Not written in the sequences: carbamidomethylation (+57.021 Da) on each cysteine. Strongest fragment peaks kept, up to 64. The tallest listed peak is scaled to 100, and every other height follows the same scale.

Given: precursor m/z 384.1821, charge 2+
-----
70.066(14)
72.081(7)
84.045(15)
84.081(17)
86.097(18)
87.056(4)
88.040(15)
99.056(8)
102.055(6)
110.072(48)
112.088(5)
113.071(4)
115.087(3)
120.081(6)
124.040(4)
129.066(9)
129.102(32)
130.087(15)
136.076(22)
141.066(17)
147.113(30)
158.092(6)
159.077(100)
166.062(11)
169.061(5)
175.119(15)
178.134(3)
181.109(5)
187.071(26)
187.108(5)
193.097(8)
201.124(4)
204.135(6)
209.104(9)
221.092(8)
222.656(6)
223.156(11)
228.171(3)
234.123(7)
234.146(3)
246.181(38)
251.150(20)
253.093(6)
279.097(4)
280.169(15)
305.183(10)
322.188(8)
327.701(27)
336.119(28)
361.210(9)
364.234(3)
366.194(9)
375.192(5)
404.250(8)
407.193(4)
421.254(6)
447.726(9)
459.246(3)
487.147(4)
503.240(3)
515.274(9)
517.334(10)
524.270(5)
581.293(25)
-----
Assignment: DAGYDVK
Posterior probability: 0.99
Mods: none
Elemental formula: C33H50N8O13
Calculated mass: 766.3497 Da
Mass error: -0.1 ppm
Backbone bonds with an ion: 5 of 6
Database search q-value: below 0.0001
Taxon: Frankia alni
Residues the ladder does not order: D1-A2
Labelled peaks: [(72.08, "imm. V"), (84.08, "imm. K-NH3"), (88.04, "a1"), (129.10, "y1-H2O"), (130.09, "y1-NH3"), (136.08, "imm. Y"), (147.11, "y1"), (159.08, "a2"), (169.06, "b2-H2O"), (187.07, "b2"), (228.17, "y2-H2O"), (246.18, "y2"), (336.12, "internal GYD"), (361.21, "y3"), (524.27, "y4"), (581.29, "y5")]

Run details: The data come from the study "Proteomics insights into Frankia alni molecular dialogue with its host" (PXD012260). Source organism: Frankia alni ACN14a. Proteins briefly run into SDS-PAGE, excised as a single band, trypsin-digested; peptides analysed by nanoLC-MS/MS on a Q Exactive HF. Sample conditions: strain: ACN14a. The peptides come from proteins digested with trypsin.